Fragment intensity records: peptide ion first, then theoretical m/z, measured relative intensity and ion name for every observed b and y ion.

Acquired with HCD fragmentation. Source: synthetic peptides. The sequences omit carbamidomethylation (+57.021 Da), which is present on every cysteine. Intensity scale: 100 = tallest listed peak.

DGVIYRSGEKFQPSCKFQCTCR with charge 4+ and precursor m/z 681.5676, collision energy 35
productMz = 173.056, relInt = 18, id = b2+
productMz = 175.119, relInt = 30, id = y1+
productMz = 272.124, relInt = 51, id = b3+
productMz = 335.150, relInt = 9, id = y2+
productMz = 362.647, relInt = 2, id = y5++
productMz = 385.208, relInt = 6, id = b4+
productMz = 436.197, relInt = 21, id = y3+
productMz = 448.527, relInt = 7, id = y10+++
productMz = 500.229, relInt = 11, id = y7++
productMz = 580.244, relInt = 19, id = y8++
productMz = 582.934, relInt = 3, id = y13+++
productMz = 596.228, relInt = 48, id = y4+
productMz = 623.760, relInt = 24, id = y9++
productMz = 626.820, relInt = 16, id = b11++
productMz = 667.328, relInt = 3, id = b17+++
productMz = 672.286, relInt = 100, id = y10++
productMz = 690.849, relInt = 9, id = b12++
productMz = 704.373, relInt = 7, id = b6+
productMz = 724.286, relInt = 49, id = y5+
productMz = 726.000, relInt = 2, id = y17+++
productMz = 736.316, relInt = 2, id = y11++
productMz = 739.375, relInt = 2, id = b13++
productMz = 780.354, relInt = 14, id = y18+++
productMz = 782.891, relInt = 3, id = b14++
productMz = 791.405, relInt = 6, id = b7+
productMz = 809.850, relInt = 4, id = y12++
productMz = 818.049, relInt = 23, id = y19+++
productMz = 848.426, relInt = 4, id = b8+
productMz = 851.072, relInt = 2, id = y20+++
productMz = 871.355, relInt = 50, id = y6+
productMz = 873.897, relInt = 2, id = y13++
productMz = 926.954, relInt = 2, id = b16++
productMz = 977.469, relInt = 14, id = b9+
productMz = 999.450, relInt = 14, id = y7+
productMz = 1105.564, relInt = 10, id = b10+
productMz = 1159.481, relInt = 5, id = y8+
productMz = 1246.513, relInt = 4, id = y9+
productMz = 1252.632, relInt = 2, id = b11+
productMz = 1343.565, relInt = 5, id = y10+

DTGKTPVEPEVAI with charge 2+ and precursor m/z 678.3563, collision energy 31
productMz = 132.102, relInt = 19, id = y1+
productMz = 203.139, relInt = 56, id = y2+
productMz = 217.082, relInt = 15, id = b2+
productMz = 302.207, relInt = 7, id = y3+
productMz = 402.198, relInt = 12, id = b4+
productMz = 414.709, relInt = 9, id = b8++
productMz = 463.235, relInt = 12, id = b9++
productMz = 503.246, relInt = 26, id = b5+
productMz = 527.756, relInt = 22, id = b10++
productMz = 528.303, relInt = 29, id = y5+
productMz = 577.290, relInt = 12, id = b11++
productMz = 612.809, relInt = 5, id = b12++
productMz = 657.345, relInt = 3, id = y6+
productMz = 699.367, relInt = 25, id = b7+
productMz = 828.410, relInt = 100, id = b8+
productMz = 853.467, relInt = 4, id = y8+
productMz = 1054.505, relInt = 88, id = b10+
productMz = 1139.631, relInt = 2, id = y11+
productMz = 1153.573, relInt = 18, id = b11+
productMz = 1224.611, relInt = 6, id = b12+

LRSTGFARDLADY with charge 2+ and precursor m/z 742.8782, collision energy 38
productMz = 182.081, relInt = 11, id = y1+
productMz = 270.192, relInt = 18, id = b2+
productMz = 297.108, relInt = 12, id = y2+
productMz = 367.203, relInt = 5, id = b7++
productMz = 445.254, relInt = 11, id = b8++
productMz = 458.272, relInt = 4, id = b4+
productMz = 502.767, relInt = 51, id = b9++
productMz = 515.294, relInt = 6, id = b5+
productMz = 594.828, relInt = 11, id = b11++
productMz = 652.341, relInt = 100, id = b12++
productMz = 662.362, relInt = 11, id = b6+
productMz = 733.399, relInt = 12, id = b7+
productMz = 1027.484, relInt = 11, id = y9+
productMz = 1128.532, relInt = 13, id = y10+
productMz = 1215.564, relInt = 25, id = y11+

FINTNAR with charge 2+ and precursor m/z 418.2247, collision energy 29
productMz = 175.119, relInt = 4, id = y1+
productMz = 246.156, relInt = 2, id = y2+
productMz = 261.160, relInt = 7, id = b2+
productMz = 360.199, relInt = 3, id = y3+
productMz = 461.247, relInt = 11, id = y4+
productMz = 575.290, relInt = 100, id = y5+
productMz = 688.374, relInt = 12, id = y6+

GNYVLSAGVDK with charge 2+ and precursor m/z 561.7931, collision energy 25
productMz = 147.113, relInt = 1, id = y1+
productMz = 172.072, relInt = 21, id = b2+
productMz = 262.140, relInt = 6, id = y2+
productMz = 335.135, relInt = 44, id = b3+
productMz = 361.208, relInt = 1, id = y3+
productMz = 418.230, relInt = 8, id = y4+
productMz = 434.203, relInt = 16, id = b4+
productMz = 476.261, relInt = 8, id = y9++
productMz = 489.267, relInt = 9, id = y5+
productMz = 547.287, relInt = 5, id = b5+
productMz = 576.299, relInt = 41, id = y6+
productMz = 689.383, relInt = 100, id = y7+
productMz = 788.451, relInt = 43, id = y8+
productMz = 951.515, relInt = 18, id = y9+

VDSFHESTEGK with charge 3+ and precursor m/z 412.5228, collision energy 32
productMz = 147.113, relInt = 26, id = y1+
productMz = 204.134, relInt = 100, id = y2+
productMz = 215.103, relInt = 17, id = b2+
productMz = 333.177, relInt = 8, id = y3+
productMz = 394.183, relInt = 98, id = y7++
productMz = 434.225, relInt = 16, id = y4+
productMz = 467.717, relInt = 20, id = y8++
productMz = 511.233, relInt = 25, id = y9++
productMz = 516.717, relInt = 3, id = b9++
productMz = 521.257, relInt = 41, id = y5+
productMz = 568.746, relInt = 50, id = y10++
productMz = 650.299, relInt = 66, id = y6+
productMz = 787.358, relInt = 46, id = y7+

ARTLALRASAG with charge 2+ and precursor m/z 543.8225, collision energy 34
productMz = 147.076, relInt = 30, id = y2+
productMz = 228.146, relInt = 42, id = b2+
productMz = 234.108, relInt = 10, id = y3+
productMz = 305.146, relInt = 5, id = y4+
productMz = 313.703, relInt = 5, id = b6++
productMz = 329.193, relInt = 10, id = b3+
productMz = 391.753, relInt = 56, id = b7++
productMz = 427.272, relInt = 11, id = b8++
productMz = 442.277, relInt = 10, id = b4+
productMz = 461.247, relInt = 18, id = y5+
productMz = 470.788, relInt = 19, id = b9++
productMz = 506.307, relInt = 23, id = b10++
productMz = 508.304, relInt = 14, id = y10++
productMz = 513.314, relInt = 36, id = b5+
productMz = 574.331, relInt = 31, id = y6+
productMz = 626.398, relInt = 32, id = b6+
productMz = 645.368, relInt = 69, id = y7+
productMz = 758.452, relInt = 42, id = y8+
productMz = 859.500, relInt = 100, id = y9+

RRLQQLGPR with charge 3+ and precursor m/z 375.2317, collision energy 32
productMz = 136.589, relInt = 2, id = y2++
productMz = 157.108, relInt = 14, id = b2++
productMz = 165.100, relInt = 2, id = y3++
productMz = 175.119, relInt = 50, id = y1+
productMz = 221.642, relInt = 2, id = y4++
productMz = 272.172, relInt = 19, id = y2+
productMz = 277.680, relInt = 11, id = b4++
productMz = 313.210, relInt = 2, id = b2+
productMz = 329.193, relInt = 100, id = y3+
productMz = 341.709, relInt = 35, id = b5++
productMz = 398.251, relInt = 10, id = b6++
productMz = 426.294, relInt = 20, id = b3+
productMz = 426.762, relInt = 72, id = b7++
productMz = 442.277, relInt = 58, id = y4+
productMz = 475.288, relInt = 7, id = b8++
productMz = 484.293, relInt = 34, id = y8++
productMz = 570.336, relInt = 18, id = y5+
productMz = 698.394, relInt = 9, id = y6+
productMz = 811.478, relInt = 10, id = y7+

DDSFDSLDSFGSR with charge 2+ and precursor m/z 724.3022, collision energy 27
productMz = 175.119, relInt = 4, id = y1+
productMz = 231.061, relInt = 35, id = b2+
productMz = 262.151, relInt = 6, id = y2+
productMz = 318.093, relInt = 41, id = b3+
productMz = 319.172, relInt = 24, id = y3+
productMz = 465.162, relInt = 8, id = b4+
productMz = 466.241, relInt = 15, id = y4+
productMz = 553.273, relInt = 38, id = y5+
productMz = 565.759, relInt = 4, id = y10++
productMz = 580.189, relInt = 10, id = b5+
productMz = 609.275, relInt = 3, id = y11++
productMz = 667.221, relInt = 7, id = b6+
productMz = 668.300, relInt = 76, id = y6+
productMz = 780.305, relInt = 4, id = b7+
productMz = 781.384, relInt = 39, id = y7+
productMz = 868.416, relInt = 70, id = y8+
productMz = 895.332, relInt = 2, id = b8+
productMz = 983.443, relInt = 100, id = y9+
productMz = 1130.511, relInt = 26, id = y10+
productMz = 1217.543, relInt = 9, id = y11+

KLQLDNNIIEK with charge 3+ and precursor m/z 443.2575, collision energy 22
productMz = 147.113, relInt = 19, id = y1+
productMz = 242.186, relInt = 4, id = b2+
productMz = 251.665, relInt = 3, id = y4++
productMz = 276.155, relInt = 18, id = y2+
productMz = 299.682, relInt = 3, id = b5++
productMz = 308.687, relInt = 2, id = y5++
productMz = 370.245, relInt = 22, id = b3+
productMz = 389.239, relInt = 100, id = y3+
productMz = 413.725, relInt = 17, id = b7++
productMz = 470.267, relInt = 4, id = b8++
productMz = 479.764, relInt = 2, id = y8++
productMz = 483.329, relInt = 9, id = b4+
productMz = 502.324, relInt = 16, id = y4+
productMz = 543.793, relInt = 1, id = y9++
productMz = 598.356, relInt = 9, id = b5+
productMz = 616.366, relInt = 7, id = y5+
productMz = 712.399, relInt = 11, id = b6+
productMz = 730.409, relInt = 9, id = y6+
productMz = 826.442, relInt = 45, id = b7+
productMz = 845.436, relInt = 2, id = y7+
productMz = 939.526, relInt = 3, id = b8+